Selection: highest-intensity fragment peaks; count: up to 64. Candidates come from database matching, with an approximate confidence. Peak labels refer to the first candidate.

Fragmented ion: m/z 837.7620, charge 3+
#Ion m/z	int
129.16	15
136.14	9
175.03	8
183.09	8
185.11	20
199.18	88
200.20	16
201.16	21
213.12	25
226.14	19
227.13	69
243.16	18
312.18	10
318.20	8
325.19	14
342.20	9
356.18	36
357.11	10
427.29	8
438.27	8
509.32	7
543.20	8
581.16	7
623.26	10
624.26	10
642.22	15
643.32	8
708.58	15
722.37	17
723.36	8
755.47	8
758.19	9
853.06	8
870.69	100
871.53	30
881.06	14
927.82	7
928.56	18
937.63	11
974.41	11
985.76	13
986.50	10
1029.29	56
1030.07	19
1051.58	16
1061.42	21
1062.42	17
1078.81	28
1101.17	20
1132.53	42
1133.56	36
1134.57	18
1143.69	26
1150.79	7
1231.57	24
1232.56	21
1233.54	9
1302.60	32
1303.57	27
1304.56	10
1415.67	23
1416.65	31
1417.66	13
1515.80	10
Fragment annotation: 175.03 y(1); 623.26 y(5); 312.18 y(5)^2+; 722.37 y(6); 974.41 y(8); 1061.42 y(9); 1132.53 y(10); 1231.57 y(11); 1302.60 y(12); 1415.67 y(13); 708.58 y(13)^2+; 758.19 y(14)^2+; 870.69 y(16)^2+; 927.82 y(17)^2+; 985.76 y(18)^2+; 1029.29 y(19)^2+; 1078.81 y(20)^2+; 227.13 b(2); 356.18 b(3); 438.27 b(4)-NH3; 199.18 a(2); 427.29 a(4); 136.14 imm Y; 357.11 b(3) 13C; 723.36 y(6) 13C; 1062.42 y(9) 13C; 1133.56 y(10) 13C; 1232.56 y(11) 13C; 1303.57 y(12) 13C
Peptide call: LLEVSDDPQVLAVASHDVGEYVR
ID confidence: firm
Lower-ranked matches: -
Formula: C110H175N29O38
Theoretical neutral mass: 2510.2653 Da
Precursor error: -0.4 ppm
Intensity explained: 60%
Bonds covered: 16 of 22
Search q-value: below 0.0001
Source protein: V-type proton ATPase subunit H (XELAEV_18033716mg, A0A974CJR1)
Protein positions: 393-415
Species: Xenopus laevis

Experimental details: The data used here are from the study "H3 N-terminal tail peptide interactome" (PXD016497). In terms of species, the sample is from Xenopus laevis. Proteins were cut into peptides with trypsin. Spectra from Orbitrap Fusion, fragmentation method HCD. Expect fragment mass errors of up to 0.5 m/z.